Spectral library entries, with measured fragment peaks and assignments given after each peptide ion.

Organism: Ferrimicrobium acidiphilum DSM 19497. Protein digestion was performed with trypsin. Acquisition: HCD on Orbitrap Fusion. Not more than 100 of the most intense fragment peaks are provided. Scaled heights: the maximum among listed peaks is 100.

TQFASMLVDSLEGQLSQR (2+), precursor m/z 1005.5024
  173.384 / 17
  230.114 / 33 "b2"
  297.570 / 9
  377.183 / 21 "b3"
  390.210 / 21 "y3"
  426.233 / 9
  448.220 / 11 "b4"
  503.297 / 18 "y4"
  576.447 / 8
  648.276 / 14 "b6-H2O"
  688.377 / 38 "y6"
  761.367 / 25 "b7-H2O"
  779.375 / 16 "b7"
  805.138 / 9
  817.417 / 34 "y7"
  930.499 / 21 "y8"
  997.523 / 9
  1017.534 / 52 "y9"
  1132.564 / 100 "y10"
  1231.632 / 90 "y11"
  1344.713 / 68 "y12"
  1475.754 / 23 "y13"
  1476.756 / 32 "y13 13C"
  1562.791 / 46 "y14"
  1633.831 / 16 "y15"
  1634.807 / 17
  1780.912 / 25 "y16"
  1781.890 / 22
Certainty: very strong, 99%

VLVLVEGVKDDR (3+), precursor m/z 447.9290
  122.039 / 1
  129.102 / 2
  132.329 / 1
  160.361 / 1
  169.961 / 1
  173.383 / 3
  173.401 / 5
  175.119 / 12 "y1"
  185.165 / 100 "a2"
  185.184 / 2
  213.160 / 71 "b2"
  213.177 / 2
  229.119 / 4 "internal VE"
  237.733 / 1
  273.122 / 1 "y2-NH3"
  290.146 / 33 "y2"
  312.228 / 8 "b3"
  326.243 / 4 "internal LVL"
  345.182 / 8 "y6²⁺"
  361.028 / 2
  399.221 / 2 "internal LVEG"
  400.217 / 1 "internal GVKD"
  400.698 / 6 "y7-H2O²⁺"
  405.176 / 4 "y3"
  409.704 / 13 "y7²⁺"
  459.238 / 45 "y8²⁺"
  498.285 / 2
  515.780 / 68 "y9²⁺"
  533.265 / 11 "y4"
  537.257 / 2
  556.299 / 2
  556.810 / 2
  557.347 / 2
  565.314 / 85 "y10²⁺"
  597.359 / 2
  621.856 / 19 "y11²⁺"
  632.334 / 4 "y5"
  689.357 / 35 "y6"
  741.411 / 4
  800.389 / 5 "y7-H2O"
  818.398 / 52 "y7"
  840.482 / 11
  900.422 / 2
  917.466 / 43 "y8"
  953.558 / 3
  955.506 / 4
  1030.549 / 10 "y9"
Certainty: very strong, 99%

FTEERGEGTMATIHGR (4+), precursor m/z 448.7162
  175.090 / 5
  175.119 / 11 "y1"
  176.107 / 45
  180.273 / 5
  185.104 / 30 "y3²⁺"
  187.144 / 8
  191.801 / 4
  203.103 / 5
  221.129 / 43 "a2"
  232.141 / 28 "y2"
  241.645 / 13 "y4²⁺"
  246.158 / 6
  249.123 / 12 "b2"
  292.171 / 18 "y5²⁺"
  318.684 / 7 "y6-H2O²⁺"
  327.689 / 21 "y6²⁺"
  352.173 / 7 "y3-NH3"
  360.029 / 6
  361.031 / 8
  362.028 / 8
  369.200 / 97 "y3"
  371.163 / 5
  393.210 / 6 "y7²⁺"
  412.684 / 5
  430.692 / 5
  466.908 / 6
  472.235 / 11
  482.285 / 66 "y4"
  496.213 / 7
  499.740 / 5
  503.576 / 6
  509.245 / 24
  515.250 / 45 "y14³⁺"
  522.733 / 12
  528.251 / 7 "y10-NH3²⁺"
  537.258 / 7
  542.929 / 25
  546.267 / 17
  548.933 / 39 "y15³⁺"
  552.263 / 7
  559.286 / 27
  583.334 / 100 "y5"
  630.289 / 7
  636.359 / 10 "y6-H2O"
  637.351 / 9 "y6-NH3"
  654.371 / 85 "y6"
  658.280 / 6
  659.358 / 10
  707.839 / 9 "y13²⁺"
  741.323 / 14
  759.331 / 42
  785.413 / 23 "y7"
  816.370 / 7
  842.371 / 25
  860.379 / 47
  870.362 / 6
  890.368 / 19
  961.409 / 12
  963.411 / 9
  991.420 / 22
  1034.476 / 6
  1044.463 / 8
  1062.459 / 22
  1072.445 / 8
  1094.381 / 7
  1145.508 / 8
  1164.503 / 7
  1276.572 / 7
Certainty: very strong, 99%